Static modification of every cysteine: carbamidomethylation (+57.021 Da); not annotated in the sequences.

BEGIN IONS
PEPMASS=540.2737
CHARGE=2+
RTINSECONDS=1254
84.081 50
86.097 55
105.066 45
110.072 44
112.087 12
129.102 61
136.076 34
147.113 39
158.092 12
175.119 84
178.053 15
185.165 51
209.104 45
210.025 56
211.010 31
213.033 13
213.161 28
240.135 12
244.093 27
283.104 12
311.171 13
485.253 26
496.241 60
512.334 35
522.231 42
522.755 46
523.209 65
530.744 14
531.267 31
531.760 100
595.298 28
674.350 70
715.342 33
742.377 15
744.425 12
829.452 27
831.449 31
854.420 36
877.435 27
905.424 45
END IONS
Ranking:
1) AHRTEFYR	98%
Elemental formula: C48H70N16O13
Precursor error: +1.9 ppm
Matched intensity: 43%
Bonds covered: 5 of 7
Neutral mass: 1078.533 Da
Stretches of unproven order: A1-H2, T4-E5
Assigned peaks: 175.119 y1, 485.253 y3, 715.342 y5, 209.104 b2, 595.298 b5, 742.377 b6, 905.424 b7, 158.092 y1-NH3, 854.420 y6-NH3, 496.241 y7-NH3 2+, 877.435 a7, 531.267 prec-H2O 2+, 531.760 prec-NH3 2+, 110.072 H immonium, 112.087 R-NH3 immonium, 136.076 Y immonium

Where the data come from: Sample source (organism): Homo sapiens. Experimental condition: strain: HEK293T; material: cells; genotype: FLAG-KAP1 overexpression. Digested with trypsin. Instrument: Q Exactive, HCD.